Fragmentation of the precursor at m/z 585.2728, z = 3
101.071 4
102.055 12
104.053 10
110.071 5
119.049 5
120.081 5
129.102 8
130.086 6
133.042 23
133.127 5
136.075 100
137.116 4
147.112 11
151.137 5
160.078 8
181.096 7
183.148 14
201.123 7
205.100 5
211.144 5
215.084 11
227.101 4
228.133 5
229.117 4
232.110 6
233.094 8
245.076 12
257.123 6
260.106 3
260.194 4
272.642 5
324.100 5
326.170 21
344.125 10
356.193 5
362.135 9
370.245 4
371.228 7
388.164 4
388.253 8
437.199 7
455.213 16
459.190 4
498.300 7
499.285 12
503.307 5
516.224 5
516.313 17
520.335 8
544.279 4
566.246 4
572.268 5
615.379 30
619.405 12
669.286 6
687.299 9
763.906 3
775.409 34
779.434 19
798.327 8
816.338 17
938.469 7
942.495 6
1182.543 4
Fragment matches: 147.112 y1 +K; 260.194 y2 +L; 388.253 y3 +Q; 516.313 y4 +Q; 615.379 y5 +V; 775.409 y6 +C[+57.0215]; 938.469 y7 +Y; 1182.543 y9 +DE; 233.094 b2 +MT; 362.135 b3 +E; 459.190 b4 +P; 572.268 b5 +I; 687.299 b6 +D; 816.338 b7 +E; 129.102 y1-18; 130.086 y1-17; 370.245 y3-18; 371.228 y3-17; 498.300 y4-18; 499.285 y4-17; 215.084 b2-18; 344.125 b3-18; 669.286 b6-18; 798.327 b7-18; 205.100 a2; 544.279 a5; 183.148 internal PI-28; 201.123 internal ID-28; 211.144 internal PI; 227.101 internal EP; 228.133 internal VQ; 229.117 internal ID; 232.110 internal C[+57.0215]V-28; 245.076 internal DE; 257.123 internal QQ; 260.106 internal C[+57.0215]V; 324.100 internal YC[+57.0215]; 326.170 internal PID; 356.193 internal VQQ; 388.164 internal C[+57.0215]VQ; 455.213 internal EPID; 516.224 internal C[+57.0215]VQQ; 101.071 imm Q; 102.055 imm E; 104.053 imm M; 133.042 imm C(cam); 136.075 imm Y
Ranked matches:
1. MTEPIDEYC[+57.0215]VQQLK | very high
Neutral mass: 1752.797 Da

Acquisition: The material is from Homo sapiens. Conditions of this sample: extract: whole proteome; method: triplex SILAC (light/medium/heavy), basic reversed-phase fractionation, Q Exactive; silac mix: light lenalidomide 1 uM, medium lenalidomide 10 uM, heavy DMSO; fraction: 18. Fragmentation was carried out by HCD.